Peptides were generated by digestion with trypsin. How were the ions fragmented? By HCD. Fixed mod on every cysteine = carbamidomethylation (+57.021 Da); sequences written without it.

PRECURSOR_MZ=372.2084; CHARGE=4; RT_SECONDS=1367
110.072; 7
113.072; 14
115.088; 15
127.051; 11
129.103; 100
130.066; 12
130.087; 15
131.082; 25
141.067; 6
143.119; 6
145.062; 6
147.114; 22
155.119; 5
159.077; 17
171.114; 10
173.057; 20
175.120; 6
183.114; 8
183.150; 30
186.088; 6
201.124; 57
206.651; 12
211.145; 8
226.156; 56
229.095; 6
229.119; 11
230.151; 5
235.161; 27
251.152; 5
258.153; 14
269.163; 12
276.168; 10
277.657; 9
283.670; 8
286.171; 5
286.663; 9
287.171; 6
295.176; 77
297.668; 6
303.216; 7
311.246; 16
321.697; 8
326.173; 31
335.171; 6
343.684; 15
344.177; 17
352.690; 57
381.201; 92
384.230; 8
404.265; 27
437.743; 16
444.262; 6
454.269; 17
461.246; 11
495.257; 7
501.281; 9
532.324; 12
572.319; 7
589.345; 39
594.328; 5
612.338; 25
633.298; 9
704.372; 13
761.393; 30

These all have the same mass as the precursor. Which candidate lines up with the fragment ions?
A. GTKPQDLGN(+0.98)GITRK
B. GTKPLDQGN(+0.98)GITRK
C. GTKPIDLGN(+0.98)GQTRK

Answer: C (GTKPIDLGN(+0.98)GQTRK). Matched b and y fragment ions: 6 for A, 9 for B and 16 for C.

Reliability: 99%
Peak assignments: 129.10 y1-18 | 130.09 y1-17 | 131.08 a2 | 141.07 b2-18 | 143.12 int. LG-28 | 145.06 int. GN(+0.98)-28 | 147.11 y1 | 159.08 b2 | 171.11 int. LG | 173.06 int. GN(+0.98) | 183.15 int. PI-28 | 186.09 int. GQ | 201.12 int. ID-28 | 211.15 int. PI | 226.16 int. KP | 229.12 int. ID | 230.15 int. TK | 258.15 y4-17^2+ | 269.16 b3-18 | 286.17 y5-18^2+ | 286.66 y5-17^2+ | 287.17 b3 | 295.18 y5^2+ | 297.67 b6-18^2+ | 303.22 y2 | 326.17 int. PID | 343.68 y6-18^2+ | 344.18 y6-17^2+ | 352.69 y6^2+ | 381.20 y7^2+ | 384.23 b4 | 404.27 y3 | 437.74 y8^2+ | 454.27 int. KPID | 495.26 y9^2+ | 532.32 y4 | 572.32 y5-17 | 589.35 y5 | 594.33 b6-18 | 612.34 b6 | 704.37 y6 | 761.39 y7